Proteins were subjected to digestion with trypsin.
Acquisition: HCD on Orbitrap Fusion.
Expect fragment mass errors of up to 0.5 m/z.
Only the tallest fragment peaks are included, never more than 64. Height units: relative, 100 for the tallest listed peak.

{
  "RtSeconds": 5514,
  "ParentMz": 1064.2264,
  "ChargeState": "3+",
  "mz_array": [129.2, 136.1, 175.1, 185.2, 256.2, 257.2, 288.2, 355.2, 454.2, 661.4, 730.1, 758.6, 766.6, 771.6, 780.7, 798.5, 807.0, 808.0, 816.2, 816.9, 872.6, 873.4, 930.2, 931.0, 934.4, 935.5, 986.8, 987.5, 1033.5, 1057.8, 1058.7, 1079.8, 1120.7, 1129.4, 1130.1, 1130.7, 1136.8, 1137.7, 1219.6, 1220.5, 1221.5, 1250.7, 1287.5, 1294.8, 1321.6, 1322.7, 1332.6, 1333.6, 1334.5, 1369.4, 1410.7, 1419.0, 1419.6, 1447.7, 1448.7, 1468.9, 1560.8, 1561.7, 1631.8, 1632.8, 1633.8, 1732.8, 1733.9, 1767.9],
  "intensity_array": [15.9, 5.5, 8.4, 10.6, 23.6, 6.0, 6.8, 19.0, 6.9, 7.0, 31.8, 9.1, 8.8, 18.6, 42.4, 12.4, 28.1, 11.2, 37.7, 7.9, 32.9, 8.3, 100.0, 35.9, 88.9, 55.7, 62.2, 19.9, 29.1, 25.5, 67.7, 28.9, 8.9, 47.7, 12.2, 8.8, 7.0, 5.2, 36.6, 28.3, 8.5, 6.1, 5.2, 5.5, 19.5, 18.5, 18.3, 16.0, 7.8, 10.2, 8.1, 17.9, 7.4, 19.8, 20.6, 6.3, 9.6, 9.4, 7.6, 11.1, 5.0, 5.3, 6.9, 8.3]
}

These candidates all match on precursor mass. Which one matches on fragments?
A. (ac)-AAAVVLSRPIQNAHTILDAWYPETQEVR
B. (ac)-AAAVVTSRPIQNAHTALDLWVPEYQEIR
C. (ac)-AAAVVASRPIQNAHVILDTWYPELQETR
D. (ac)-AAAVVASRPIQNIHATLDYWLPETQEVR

Answer: B ((ac)-AAAVVTSRPIQNAHTALDLWVPEYQEIR). Matched b and y ions by option: 8 for A, 29 for B, 14 for C and 10 for D.

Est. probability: 0.99
Annotation:
mz,ion
175.1,y1 +R
288.2,y2 +I
934.4,y7
1033.5,y8 +V
1219.6,y9 +W
1332.6,y10 +L
1447.7,y11 +D
1560.8,y12 +L
1631.8,y13 +A
816.9,y13^2
1732.8,y14 +T
1369.4,y23^2
1419.0,y24^2 +V
185.2,b2 +(ac)-AA
256.2,b3 +A
355.2,b4 +V
454.2,b5 +V
798.5,b8 +TSR
1136.8,b11 +PIQ
1250.7,b12 +N
1321.6,b13 +A
661.4,b13^2
730.1,b14^2 +H
780.7,b15^2 +T
816.2,b16^2 +A
872.6,b17^2 +L
930.2,b18^2 +D
986.8,b19^2 +L
1079.8,b20^2 +W
1129.4,b21^2 +V
771.6,b15-H2O^2
807.0,b16-H2O^2
136.1,immonium Y
1137.7,b11+i
1220.5,y9+i
1322.7,b13+i
1333.6,y10+i
1448.7,y11+i
1561.7,y12+i
1733.9,y14+i